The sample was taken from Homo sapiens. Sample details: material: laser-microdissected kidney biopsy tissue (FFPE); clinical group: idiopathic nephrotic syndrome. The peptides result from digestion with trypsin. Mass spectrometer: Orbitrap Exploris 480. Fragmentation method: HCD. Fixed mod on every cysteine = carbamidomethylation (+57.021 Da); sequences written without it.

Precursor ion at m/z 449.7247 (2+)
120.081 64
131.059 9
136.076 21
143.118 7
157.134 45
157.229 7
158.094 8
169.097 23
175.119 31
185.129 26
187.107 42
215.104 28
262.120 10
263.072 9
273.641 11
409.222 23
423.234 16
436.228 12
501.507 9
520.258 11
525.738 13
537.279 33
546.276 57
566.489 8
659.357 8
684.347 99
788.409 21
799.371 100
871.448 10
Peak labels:
Imm-F	120.081
y1-NH3	158.094
y1	175.119
a2	187.107
b2	215.104
FN internal	262.120
y3	423.234
y4-NH3	520.258
y4	537.279
y5	684.347
y6	799.371
Peptide: VDFNTFR
Match probability: 99%
Modified residues: none | Molecular formula: C41H59N11O12 | Calculated monoisotopic mass: 897.4345 Da | Mass error: +0.4 ppm | Share of listed intensity explained: 58% | Cleavages seen: 5 of 6 | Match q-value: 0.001 | Precursor neutral mass: 897.435 Da | Stretches of unproven order: T5-F6